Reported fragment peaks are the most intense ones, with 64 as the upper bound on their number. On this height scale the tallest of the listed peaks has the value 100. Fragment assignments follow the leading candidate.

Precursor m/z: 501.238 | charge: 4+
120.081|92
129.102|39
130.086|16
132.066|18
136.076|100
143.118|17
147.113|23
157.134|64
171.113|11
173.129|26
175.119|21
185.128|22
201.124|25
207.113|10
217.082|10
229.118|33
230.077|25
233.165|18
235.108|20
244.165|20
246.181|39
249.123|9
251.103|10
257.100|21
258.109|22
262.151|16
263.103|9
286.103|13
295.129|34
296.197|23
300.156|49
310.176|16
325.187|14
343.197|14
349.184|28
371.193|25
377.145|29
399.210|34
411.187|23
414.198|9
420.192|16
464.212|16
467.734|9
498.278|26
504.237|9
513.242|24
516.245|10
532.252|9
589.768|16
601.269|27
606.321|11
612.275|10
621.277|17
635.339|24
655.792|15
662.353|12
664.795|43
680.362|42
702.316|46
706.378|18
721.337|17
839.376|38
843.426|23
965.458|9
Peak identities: 175.12 -> y1, 262.15 -> y2, 349.18 -> y3, 464.21 -> y4, 601.27 -> y5, 702.32 -> y6, 839.38 -> y7, 420.19 -> y7++, 513.24 -> y9++, 621.28 -> y11++, 664.80 -> y12++, 721.34 -> y13++, 185.13 -> b2, 414.20 -> b4, 411.19 -> y7-H2O++, 504.24 -> y9-H2O++, 612.28 -> y11-H2O++, 655.79 -> y12-H2O++, 157.13 -> a2, 377.15 -> internal-NDF, 120.08 -> immonium F
Proposed sequence: ALNDFLSSESVHTHDSSR, 99%
Formula: C83H128N26O32
Monoisotopic mass: 2000.9188 Da
Matched intensity: 38%
Bonds covered: 13 of 17
Source protein: Glycerol uptake/efflux facilitator protein (FPS1, P23900)
Residues: 7-24
Organism: Saccharomyces cerevisiae
Observed mass: 2000.923 Da
Stretches of unproven order: A1-L2, N3-D4, S8-E9, S10-V11

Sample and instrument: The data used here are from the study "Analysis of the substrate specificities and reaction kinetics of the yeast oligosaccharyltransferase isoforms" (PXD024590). Species of origin: Saccharomyces cerevisiae. The study compares the two isoforms of the yeast oligosaccharyltransferase complex, containing either Ost3p or Ost6p, purified from engineered strains that express only one isoform. Mass spectrometry of the purified complexes measured glycosylation site occupancy (after EndoH treatment) and site-specific glycan profiles on the complex glycoproteins Stt3p, Wbp1p and Ost1p. Kinetic assays with synthetic peptides and lipid-linked oligosaccharides were done separately by UPLC. Enzyme: trypsin. The spectra come from Q Exactive, and fragmentation was by HCD.